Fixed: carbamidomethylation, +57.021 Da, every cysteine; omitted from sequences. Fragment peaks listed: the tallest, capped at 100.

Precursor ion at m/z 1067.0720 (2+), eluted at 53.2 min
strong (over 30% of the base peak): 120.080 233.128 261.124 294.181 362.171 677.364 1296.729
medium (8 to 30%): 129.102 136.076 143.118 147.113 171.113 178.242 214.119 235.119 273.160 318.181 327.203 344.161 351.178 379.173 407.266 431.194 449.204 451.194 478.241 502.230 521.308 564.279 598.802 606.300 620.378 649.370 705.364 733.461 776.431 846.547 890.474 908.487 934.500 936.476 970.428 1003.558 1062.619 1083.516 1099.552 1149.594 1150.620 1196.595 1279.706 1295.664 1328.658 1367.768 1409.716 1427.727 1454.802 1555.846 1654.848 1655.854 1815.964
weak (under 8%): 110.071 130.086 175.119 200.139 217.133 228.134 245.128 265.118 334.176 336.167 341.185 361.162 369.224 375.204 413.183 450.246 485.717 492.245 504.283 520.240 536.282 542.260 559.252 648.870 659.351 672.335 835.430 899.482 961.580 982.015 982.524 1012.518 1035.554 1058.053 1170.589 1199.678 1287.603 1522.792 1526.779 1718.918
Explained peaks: {"147.113": "y1", "294.181": "y2", "407.266": "y3", "521.308": "y4", "620.378": "y5", "733.461": "y6", "846.547": "y7", "961.580": "y8", "1062.619": "y9", "1199.678": "y10", "1296.729": "y11", "648.870": "y11^2+", "1367.768": "y12", "1454.802": "y13", "1555.846": "y14", "1718.918": "y15", "1815.964": "y16", "908.487": "y16^2+", "982.015": "y17^2+", "171.113": "b2", "318.181": "b3", "1287.603": "b12", "129.102": "y1-H2O", "130.086": "y1-NH3", "504.283": "y4-NH3", "1279.706": "y11-NH3", "899.482": "y16-H2O^2+", "143.118": "a2", "327.203": "int(LVN)", "336.167": "int(PHT)", "344.161": "int(PYT-H2O)", "362.171": "int(PYT)", "375.204": "int(NLF)", "449.204": "int(PYTS)", "451.194": "int(PHTD)", "520.240": "int(PYTSA)", "564.279": "int(PHTDI)", "677.364": "int(PHTDIL)", "110.071": "H immonium", "120.080": "F immonium", "136.076": "Y immonium", "982.524": "y17^2+ iso1"}
Candidate: GLFPYTSAPHTDILVNLFK [confident, 99%]
PTMs: none
Molecular formula: C102H153N23O27
Monoisotopic mass: 2132.1306 Da
Precursor error: -0.6 ppm
Bonds covered: 17 of 18
Precursor neutral mass: 2132.129 Da
Residues the ladder does not order: G1-L2

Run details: organism=Prevotella intermedia ATCC 25611 = DSM 20706. Conditions of this sample: strain: ATCC 25611; medium: brain-heart infusion and tryptic soy broth with hemin, vitamin K and cysteine; time: 24 h growth. Protease: trypsin. The mass spectrometer used for acquisition was Orbitrap Fusion Lumos.